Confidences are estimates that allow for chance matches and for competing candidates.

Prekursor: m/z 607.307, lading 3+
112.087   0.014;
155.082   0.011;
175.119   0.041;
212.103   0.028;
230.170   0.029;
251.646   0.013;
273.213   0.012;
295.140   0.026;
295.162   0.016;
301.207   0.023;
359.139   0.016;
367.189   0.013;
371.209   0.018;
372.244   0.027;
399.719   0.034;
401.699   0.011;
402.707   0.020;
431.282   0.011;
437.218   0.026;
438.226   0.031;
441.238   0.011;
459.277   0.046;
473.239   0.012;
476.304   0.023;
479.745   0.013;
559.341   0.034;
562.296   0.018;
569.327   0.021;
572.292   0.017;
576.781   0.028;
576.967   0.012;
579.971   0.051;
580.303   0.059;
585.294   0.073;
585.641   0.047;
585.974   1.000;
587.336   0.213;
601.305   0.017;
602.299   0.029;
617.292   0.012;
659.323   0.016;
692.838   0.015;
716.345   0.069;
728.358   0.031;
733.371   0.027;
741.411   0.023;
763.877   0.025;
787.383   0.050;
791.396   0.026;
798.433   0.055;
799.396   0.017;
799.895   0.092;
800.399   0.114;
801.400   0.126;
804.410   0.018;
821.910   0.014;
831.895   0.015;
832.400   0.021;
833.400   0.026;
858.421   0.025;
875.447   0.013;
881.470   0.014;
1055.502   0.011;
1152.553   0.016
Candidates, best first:
1. [TMT6plex]-AASQPGGM[Oxidation]AAGSSGNRR | 99%
Elemental formula: C68[13C]4H123N26[15N]O26S
Theoretical neutral mass: 1818.8958 Da
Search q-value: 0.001
Protein: ER membrane protein SH3 (CTHT_0067020, G0SGN8)
Position in protein: 132-148
Organism: Chaetomium thermophilum
Neutral mass: 1818.899 Da
Stretches of unproven order: P5-G6, G11-S12, G14-R16
Peak annotations:
112.087   0.014 R-NH3 immonium;
155.082   0.011 ?;
175.119   0.041 y1;
212.103   0.028 int PGG;
230.170   0.029 cleaved tag;
251.646   0.013 y4++;
273.213   0.012 a1;
295.140   0.026 ?;
295.162   0.016 y5++;
301.207   0.023 b1;
359.139   0.016 int PGGM[Oxidation];
367.189   0.013 y7++;
371.209   0.018 ?;
372.244   0.027 b2;
399.719   0.034 ?;
401.699   0.011 ?;
402.707   0.020 y8++;
431.282   0.011 a3;
437.218   0.026 ?;
438.226   0.031 y9++;
441.238   0.011 ?;
459.277   0.046 b3;
473.239   0.012 ?;
476.304   0.023 ?;
479.745   0.013 ?;
559.341   0.034 a4;
562.296   0.018 ?;
569.327   0.021 b4-H2O;
572.292   0.017 y5-NH3;
576.781   0.028 ?;
576.967   0.012 ?;
579.971   0.051 ?;
580.303   0.059 ?;
585.294   0.073 y13-CH4SO++;
585.641   0.047 ?;
585.974   1.000 prec-CH4SO+++;
587.336   0.213 b4;
601.305   0.017 prec-H2O+++;
602.299   0.029 ?;
617.292   0.012 y13++;
659.323   0.016 y6-NH3;
692.838   0.015 ?;
716.345   0.069 y7-NH3;
728.358   0.031 ?;
733.371   0.027 y7;
741.411   0.023 b6;
763.877   0.025 ?;
787.383   0.050 y8-NH3;
791.396   0.026 ?;
798.433   0.055 b7;
799.396   0.017 ?;
799.895   0.092 ?;
800.399   0.114 ?;
801.400   0.126 ?;
804.410   0.018 y8;
821.910   0.014 ?;
831.895   0.015 ?;
832.400   0.021 ?;
833.400   0.026 ?;
858.421   0.025 y9-NH3;
875.447   0.013 y9;
881.470   0.014 b8-CH4SO;
1055.502   0.011 ?;
1152.553   0.016 ?

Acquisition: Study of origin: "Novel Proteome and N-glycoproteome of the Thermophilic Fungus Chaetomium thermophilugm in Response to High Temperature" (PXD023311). This one is from Thermochaetoides thermophila. Recorded for this sample: strain: CGMCC 3.17990; material: mycelium; medium: CCM medium; time: 3 days growth; temperature: 30, 50 and 55 °C mixed in one TMT set; fraction: 4. The proteins had been digested by trypsin. Setup: Q Exactive Plus, HCD.